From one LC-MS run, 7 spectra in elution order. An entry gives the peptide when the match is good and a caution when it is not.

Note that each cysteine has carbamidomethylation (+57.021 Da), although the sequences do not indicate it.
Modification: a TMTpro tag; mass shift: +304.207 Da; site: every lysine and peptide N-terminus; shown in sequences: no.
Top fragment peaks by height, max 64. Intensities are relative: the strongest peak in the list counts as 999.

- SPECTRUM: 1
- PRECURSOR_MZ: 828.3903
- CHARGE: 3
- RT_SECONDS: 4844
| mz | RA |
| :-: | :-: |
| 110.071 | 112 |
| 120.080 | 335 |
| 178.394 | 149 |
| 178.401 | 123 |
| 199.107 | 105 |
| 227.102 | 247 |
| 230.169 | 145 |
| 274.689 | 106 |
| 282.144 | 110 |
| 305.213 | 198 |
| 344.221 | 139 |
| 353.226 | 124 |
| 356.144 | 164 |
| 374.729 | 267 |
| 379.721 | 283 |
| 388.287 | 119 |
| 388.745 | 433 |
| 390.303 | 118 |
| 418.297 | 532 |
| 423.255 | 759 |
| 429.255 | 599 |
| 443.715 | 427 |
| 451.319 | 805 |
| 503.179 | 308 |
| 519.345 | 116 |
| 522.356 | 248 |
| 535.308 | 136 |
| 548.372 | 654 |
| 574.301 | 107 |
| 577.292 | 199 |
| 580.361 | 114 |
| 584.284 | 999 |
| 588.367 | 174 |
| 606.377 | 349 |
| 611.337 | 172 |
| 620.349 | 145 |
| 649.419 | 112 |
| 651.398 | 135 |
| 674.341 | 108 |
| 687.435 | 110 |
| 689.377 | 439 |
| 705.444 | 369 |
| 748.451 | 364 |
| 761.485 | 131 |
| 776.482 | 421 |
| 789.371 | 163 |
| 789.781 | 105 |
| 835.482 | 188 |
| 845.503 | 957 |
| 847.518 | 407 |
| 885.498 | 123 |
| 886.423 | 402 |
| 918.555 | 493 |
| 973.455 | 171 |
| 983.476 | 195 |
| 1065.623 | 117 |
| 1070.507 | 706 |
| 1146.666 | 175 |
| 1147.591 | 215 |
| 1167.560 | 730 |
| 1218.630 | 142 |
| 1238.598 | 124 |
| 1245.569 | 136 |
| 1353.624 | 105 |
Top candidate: LSDS[Phospho]PVFDAPPSPPDSLSDR (prob. 98%)
Cleavages seen: 10 of 19
From protein: mRNA decay activator protein ZFP36L2 (ZFP36L2, P47974)
Position in protein: 437-456
Taxon: Homo sapiens
Peak identities: y11++ 584.284, y11 1167.560, y10 1070.507, b1 418.297, b4-H3PO4 689.377, y8++ 443.715, y8 886.423, immonium F 120.080, b8-H3PO4 1147.591, y5 577.292, whole tag 305.213, b6 983.476, y9 973.455, y7 789.371, b9-H3PO4 1218.630, b8 1245.569, y12 1238.598, b6-H3PO4 885.498, a1 390.303, internal PPS 282.144, y13 1353.624

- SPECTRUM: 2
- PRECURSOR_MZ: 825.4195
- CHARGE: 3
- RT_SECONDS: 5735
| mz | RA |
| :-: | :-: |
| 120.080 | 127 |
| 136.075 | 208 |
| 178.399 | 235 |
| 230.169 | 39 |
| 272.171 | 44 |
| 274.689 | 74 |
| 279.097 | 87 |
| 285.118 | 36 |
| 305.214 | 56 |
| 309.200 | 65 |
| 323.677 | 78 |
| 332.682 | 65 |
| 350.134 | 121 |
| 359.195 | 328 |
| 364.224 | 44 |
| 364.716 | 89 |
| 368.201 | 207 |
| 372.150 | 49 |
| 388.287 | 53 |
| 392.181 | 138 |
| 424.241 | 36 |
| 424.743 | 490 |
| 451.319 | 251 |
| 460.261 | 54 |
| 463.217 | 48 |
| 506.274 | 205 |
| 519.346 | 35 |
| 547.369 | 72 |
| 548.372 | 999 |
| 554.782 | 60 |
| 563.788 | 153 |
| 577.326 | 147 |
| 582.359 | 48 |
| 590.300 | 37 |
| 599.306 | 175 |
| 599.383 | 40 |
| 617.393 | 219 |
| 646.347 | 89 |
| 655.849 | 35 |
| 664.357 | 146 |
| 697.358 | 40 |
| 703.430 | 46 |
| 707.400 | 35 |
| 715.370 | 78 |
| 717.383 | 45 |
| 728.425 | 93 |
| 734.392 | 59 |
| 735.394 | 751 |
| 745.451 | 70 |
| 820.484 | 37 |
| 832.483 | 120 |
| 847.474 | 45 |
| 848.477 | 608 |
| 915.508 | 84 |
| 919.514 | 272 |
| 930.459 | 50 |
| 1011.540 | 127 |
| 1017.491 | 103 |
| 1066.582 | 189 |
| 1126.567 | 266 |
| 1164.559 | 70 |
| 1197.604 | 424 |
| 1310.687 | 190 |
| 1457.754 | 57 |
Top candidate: SGQSALYDALFSSQS[Phospho]PK (prob. 99%)
Cleavages seen: 13 of 16
Peak identities: y2 548.372, b5 735.394, b6 848.477, b9 1197.604, y6-H3PO4 919.514, b8 1126.567, y1 451.319, y3-H3PO4 617.393, immonium Y 136.075, b10 1310.687, y7-H3PO4 1066.582, b3 577.326, b4 664.357, internal LYD 392.181, immonium F 120.080, b7 1011.540, internal YDA 350.134, y5-H3PO4 832.483, y6 1017.491, b4-H2O 646.347, internal YD 279.097, y3 715.370, y2++ 274.689, y7 1164.559, y4-H3PO4 745.451, y3-H3PO4++ 309.200, b11 1457.754, whole tag 305.214, y6-H3PO4++ 460.261, y5 930.459, internal ALYD 463.217, b5-H2O 717.383, y3-H2O 697.358, a6 820.484, a5 707.400

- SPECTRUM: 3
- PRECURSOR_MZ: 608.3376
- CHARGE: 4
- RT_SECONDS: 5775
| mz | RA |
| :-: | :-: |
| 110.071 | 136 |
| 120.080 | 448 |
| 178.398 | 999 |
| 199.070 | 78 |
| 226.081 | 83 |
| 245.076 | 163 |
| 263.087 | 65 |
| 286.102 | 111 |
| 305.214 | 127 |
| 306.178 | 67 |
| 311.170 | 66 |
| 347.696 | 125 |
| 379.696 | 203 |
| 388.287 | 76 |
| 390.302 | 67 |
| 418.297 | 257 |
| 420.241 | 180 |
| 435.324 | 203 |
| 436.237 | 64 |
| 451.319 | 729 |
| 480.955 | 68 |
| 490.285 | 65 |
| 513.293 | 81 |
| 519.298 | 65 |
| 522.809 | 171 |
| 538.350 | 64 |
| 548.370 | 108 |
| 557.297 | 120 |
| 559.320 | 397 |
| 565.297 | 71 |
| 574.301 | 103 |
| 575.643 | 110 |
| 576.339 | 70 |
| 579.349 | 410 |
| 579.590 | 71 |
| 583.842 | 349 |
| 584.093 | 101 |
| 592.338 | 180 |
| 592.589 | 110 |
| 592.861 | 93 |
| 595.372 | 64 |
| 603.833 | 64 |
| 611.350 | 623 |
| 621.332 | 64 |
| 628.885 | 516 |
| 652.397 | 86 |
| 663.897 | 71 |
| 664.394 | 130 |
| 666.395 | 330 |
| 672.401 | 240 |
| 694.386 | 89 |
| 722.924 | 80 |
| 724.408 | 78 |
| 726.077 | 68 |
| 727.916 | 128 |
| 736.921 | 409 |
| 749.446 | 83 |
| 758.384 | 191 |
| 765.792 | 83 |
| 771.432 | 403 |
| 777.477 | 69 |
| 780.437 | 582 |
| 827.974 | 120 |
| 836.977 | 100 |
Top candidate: DLRAANVLVSESLM[Oxidation]CK (prob. 99%)
Cleavages seen: 10 of 15
From protein: Tyrosine-protein kinase Lyn (LYN, P07948)
Position in protein: 367-382
Taxon: Homo sapiens
Peak identities: y1 451.319, y2 611.350, b12++ 780.437, b9++ 628.885, b8++ 579.349, b11++ 736.921, b12-H2O++ 771.432, b10++ 672.401, y3++ 379.696, y3 758.384, b1 420.241, precursor-CH4SO++++ 592.338, b7++ 522.809, b11-H2O++ 727.916, whole tag 305.214, y3-CH4SO++ 347.696, b13-H2O++ 827.974, precursor-CH4SO++++ iso1 592.589, b13++ 836.977, y3-CH4SO 694.386, y2++ 306.178, y4++ 436.237, precursor-H2O++++ 603.833

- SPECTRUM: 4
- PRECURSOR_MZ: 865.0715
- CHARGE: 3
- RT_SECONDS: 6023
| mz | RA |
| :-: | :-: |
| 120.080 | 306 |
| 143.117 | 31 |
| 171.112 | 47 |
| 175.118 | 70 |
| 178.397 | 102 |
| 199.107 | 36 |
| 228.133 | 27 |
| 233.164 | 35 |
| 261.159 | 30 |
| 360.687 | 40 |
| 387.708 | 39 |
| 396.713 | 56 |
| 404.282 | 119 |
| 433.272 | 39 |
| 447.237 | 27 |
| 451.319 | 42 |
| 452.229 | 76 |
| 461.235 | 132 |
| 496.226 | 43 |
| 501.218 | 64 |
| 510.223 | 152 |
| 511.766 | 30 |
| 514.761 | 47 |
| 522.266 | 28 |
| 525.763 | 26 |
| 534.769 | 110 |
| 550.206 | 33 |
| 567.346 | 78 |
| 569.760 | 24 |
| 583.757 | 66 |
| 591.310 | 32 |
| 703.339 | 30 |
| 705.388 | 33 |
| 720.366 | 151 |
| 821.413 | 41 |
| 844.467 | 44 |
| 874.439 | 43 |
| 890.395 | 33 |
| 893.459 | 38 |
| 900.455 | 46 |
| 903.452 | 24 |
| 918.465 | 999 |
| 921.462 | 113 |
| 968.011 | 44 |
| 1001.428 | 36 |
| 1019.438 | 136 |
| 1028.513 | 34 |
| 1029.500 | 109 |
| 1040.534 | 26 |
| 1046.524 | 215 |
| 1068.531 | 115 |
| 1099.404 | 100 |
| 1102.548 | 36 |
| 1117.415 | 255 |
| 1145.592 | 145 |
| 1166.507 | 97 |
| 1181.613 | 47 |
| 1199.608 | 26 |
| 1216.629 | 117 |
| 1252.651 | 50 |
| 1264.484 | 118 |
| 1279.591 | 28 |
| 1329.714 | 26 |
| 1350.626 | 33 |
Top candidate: VYS[Phospho]S[Phospho]SEFLAVQPTPTFAER (prob. 80%) / VYSS[Phospho]S[Phospho]EFLAVQPTPTFAER (prob. 10%) / VYS[Phospho]SS[Phospho]EFLAVQPTPTFAER (prob. 5%)
From protein: Microtubule-associated serine/threonine-protein kinase 3 (MAST3, O60307)
Position in protein: 707-725
Taxon: Homo sapiens
Peak identities (first sequence): y8 918.465, immonium F 120.080, b6 1117.415, y9 1046.524, y6 720.366, y10 1145.592, b6-H3PO4 1019.438, internal EFLA 461.235, b1 404.282, b7 1264.484, y11 1216.629, y9-NH3 1029.500, b6-H2O 1099.404, b7-H3PO4 1166.507, b2 567.346, y1 175.118, y9-H2O++ 514.761, internal AV 171.112, y8-H2O 900.455, y7 821.413, y6++ 360.687, internal PT 199.107, internal FL-CO 233.164, y9-H2O 1028.513, b9-H3PO4 1350.626, b5-H3PO4 890.395, internal AV-CO 143.117, y6-NH3 703.339, internal FL 261.159, b8-H3PO4 1279.591, y4 522.266, internal VQ 228.133, y12 1329.714, y11-NH3 1199.608

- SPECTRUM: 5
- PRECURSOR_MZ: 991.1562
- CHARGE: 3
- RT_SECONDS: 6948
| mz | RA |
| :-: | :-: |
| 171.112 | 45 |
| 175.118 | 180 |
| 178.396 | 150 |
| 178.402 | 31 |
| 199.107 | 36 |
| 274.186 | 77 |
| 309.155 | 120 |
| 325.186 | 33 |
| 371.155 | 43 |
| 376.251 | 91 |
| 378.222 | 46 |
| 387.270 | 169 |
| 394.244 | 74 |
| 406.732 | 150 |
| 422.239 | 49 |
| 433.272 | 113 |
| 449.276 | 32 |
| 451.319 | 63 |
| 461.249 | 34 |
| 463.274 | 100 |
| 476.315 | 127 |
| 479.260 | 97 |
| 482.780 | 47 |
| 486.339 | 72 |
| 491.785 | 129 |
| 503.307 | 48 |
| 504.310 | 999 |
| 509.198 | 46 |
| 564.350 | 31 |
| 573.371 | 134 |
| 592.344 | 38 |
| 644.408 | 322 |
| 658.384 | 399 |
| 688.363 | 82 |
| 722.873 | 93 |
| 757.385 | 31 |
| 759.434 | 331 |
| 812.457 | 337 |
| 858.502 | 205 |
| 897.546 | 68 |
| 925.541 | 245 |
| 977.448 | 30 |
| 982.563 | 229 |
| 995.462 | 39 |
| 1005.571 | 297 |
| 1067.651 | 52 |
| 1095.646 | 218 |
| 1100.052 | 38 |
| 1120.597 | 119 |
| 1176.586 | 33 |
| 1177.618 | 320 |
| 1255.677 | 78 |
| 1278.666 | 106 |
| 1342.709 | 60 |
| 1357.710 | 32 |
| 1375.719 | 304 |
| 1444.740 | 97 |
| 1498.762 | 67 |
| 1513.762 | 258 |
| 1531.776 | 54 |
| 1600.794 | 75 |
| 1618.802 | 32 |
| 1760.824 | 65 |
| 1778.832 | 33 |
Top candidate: AGAPGPGLGLCSSS[Phospho]PTGDFVDASVLVR (prob. 98%)
Cleavages seen: 23 of 26
From protein: Putative EP400-like protein (EP400P1, Q6ZTU2)
Position in protein: 141-167
Taxon: Homo sapiens
Peak identities: b3 504.310, b5 658.384, b7 812.457, y7 759.434, y6 644.408, y11 1177.618, y13 1375.719, y9 1005.571, b8 925.541, b9 982.563, b10 1095.646, y8 858.502, y1 175.118, y3 387.270, y5 573.371, a3 476.315, internal PGPG 309.155, y10 1120.597, b2 433.272, y12 1278.666, internal PGPGLG 479.260, y14-H3PO4 1444.740, y14-H3PO4++ 722.873, b1 376.251, y13++ 688.363, b11 1255.677, y2 274.186, y4 486.339, a8 897.546, b14-H3PO4 1498.762, b12 1342.709, y15-H3PO4 1531.776, a10 1067.651, internal PGPGL 422.239, internal GL 171.112, internal PTGD 371.155, internal PT 199.107, internal GPGL 325.186, y17-H3PO4 1778.832, y13-H2O 1357.710, y16-H3PO4 1618.802

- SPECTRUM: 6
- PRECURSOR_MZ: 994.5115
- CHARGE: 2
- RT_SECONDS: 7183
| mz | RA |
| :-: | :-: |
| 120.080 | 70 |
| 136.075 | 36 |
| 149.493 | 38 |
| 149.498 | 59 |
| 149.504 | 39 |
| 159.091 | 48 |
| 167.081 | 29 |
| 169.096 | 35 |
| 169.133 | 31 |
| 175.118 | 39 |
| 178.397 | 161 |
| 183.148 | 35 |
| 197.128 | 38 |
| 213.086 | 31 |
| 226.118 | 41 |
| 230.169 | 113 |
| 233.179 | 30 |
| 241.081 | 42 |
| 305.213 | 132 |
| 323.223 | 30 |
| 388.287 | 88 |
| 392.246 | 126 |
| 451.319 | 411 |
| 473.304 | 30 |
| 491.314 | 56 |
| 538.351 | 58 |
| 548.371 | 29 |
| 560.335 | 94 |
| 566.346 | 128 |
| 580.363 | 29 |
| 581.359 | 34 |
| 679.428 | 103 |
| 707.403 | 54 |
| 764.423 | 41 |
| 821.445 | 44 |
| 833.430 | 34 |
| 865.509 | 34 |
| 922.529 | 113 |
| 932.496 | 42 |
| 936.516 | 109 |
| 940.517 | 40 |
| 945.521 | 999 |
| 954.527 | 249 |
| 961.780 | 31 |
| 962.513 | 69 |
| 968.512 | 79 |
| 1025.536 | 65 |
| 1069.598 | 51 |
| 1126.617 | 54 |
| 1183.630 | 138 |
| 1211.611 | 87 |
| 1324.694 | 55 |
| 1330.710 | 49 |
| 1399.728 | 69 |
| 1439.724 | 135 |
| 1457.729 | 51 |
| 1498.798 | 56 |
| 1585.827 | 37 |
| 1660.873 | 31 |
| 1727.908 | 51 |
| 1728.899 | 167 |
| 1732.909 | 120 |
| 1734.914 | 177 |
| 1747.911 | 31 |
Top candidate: SVS[Phospho]FGGFGWIDK (prob. 99%)
Cleavages seen: 10 of 11
From protein: Rap1 GTPase-activating protein 2 (RAP1GAP2, Q684P5)
Position in protein: 7-18
Taxon: Homo sapiens
Peak identities: precursor-H3PO4++ 945.521, y1 451.319, b11-H3PO4 1439.724, whole tag 305.213, y2 566.346, b1 392.246, y5 922.529, y3 679.428, b3-H3PO4 560.335, b9-H3PO4 1211.611, b7-H3PO4 968.512, immonium F 120.080, y10-H3PO4 1399.728, b8-H3PO4 1025.536, y11-H3PO4 1498.798, b2 491.314, b10-H3PO4 1324.694, b4-H3PO4 707.403, y7 1126.617, y6 1069.598, y9 1330.710, immonium W 159.091, b6-H3PO4 821.445, b5-H3PO4 764.423, y4 865.509, b2-H2O 473.304

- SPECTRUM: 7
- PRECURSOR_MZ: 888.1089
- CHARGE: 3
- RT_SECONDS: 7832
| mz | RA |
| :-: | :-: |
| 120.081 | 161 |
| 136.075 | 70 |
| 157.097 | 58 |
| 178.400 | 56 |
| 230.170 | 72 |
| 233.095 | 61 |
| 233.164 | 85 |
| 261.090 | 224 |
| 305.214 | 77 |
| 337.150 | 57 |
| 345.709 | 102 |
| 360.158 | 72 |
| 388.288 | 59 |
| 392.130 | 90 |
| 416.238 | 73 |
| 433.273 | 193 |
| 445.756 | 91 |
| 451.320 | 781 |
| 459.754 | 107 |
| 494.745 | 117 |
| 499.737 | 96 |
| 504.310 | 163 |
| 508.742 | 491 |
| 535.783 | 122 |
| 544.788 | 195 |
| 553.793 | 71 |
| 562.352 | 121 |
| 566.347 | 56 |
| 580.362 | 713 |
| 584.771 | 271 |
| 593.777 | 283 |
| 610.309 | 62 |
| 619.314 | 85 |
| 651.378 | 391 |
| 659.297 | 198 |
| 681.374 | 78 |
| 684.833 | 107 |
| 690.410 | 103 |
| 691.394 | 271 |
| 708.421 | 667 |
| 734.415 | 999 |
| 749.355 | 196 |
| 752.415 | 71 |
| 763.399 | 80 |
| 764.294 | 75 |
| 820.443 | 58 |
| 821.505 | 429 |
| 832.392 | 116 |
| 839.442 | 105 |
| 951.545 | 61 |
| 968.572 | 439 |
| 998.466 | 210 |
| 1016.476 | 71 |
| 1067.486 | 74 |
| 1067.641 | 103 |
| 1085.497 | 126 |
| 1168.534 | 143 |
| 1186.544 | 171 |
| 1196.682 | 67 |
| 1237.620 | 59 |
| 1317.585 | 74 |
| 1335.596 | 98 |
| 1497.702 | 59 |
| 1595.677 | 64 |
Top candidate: QAFT[Phospho]PSSTMMEVFLQEK (prob. 99%)
Cleavages seen: 13 of 16
From protein: Ubiquitin-associated protein 2-like (UBAP2L, Q14157)
Position in protein: 422-438
Taxon: Homo sapiens
Peak identities: b4-H3PO4 734.415, y1 451.320, y2 580.362, y3 708.421, y5 968.572, y4 821.505, b3 651.378, y3-NH3 691.394, internal ME 261.090, b6-H2O 998.466, b1 433.273, b8-H2O 1186.544, b2 504.310, immonium F 120.081, b7-H2O 1085.497, y2-H2O 562.352, b4 832.392, y3-H2O 690.410, y6 1067.641, y3-H2O++ 345.709, b9 1335.596, internal MME 392.130, whole tag 305.214, b9-H2O 1317.585, internal MEV 360.158, b6 1016.476, y7 1196.682, b11 1595.677, internal TM 233.095, y5-NH3 951.545, b9-H3PO4 1237.620, b11-H3PO4 1497.702

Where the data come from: Organism of origin: Homo sapiens. The peptides result from digestion with trypsin. Instrument: Orbitrap Fusion Lumos; fragmentation: HCD.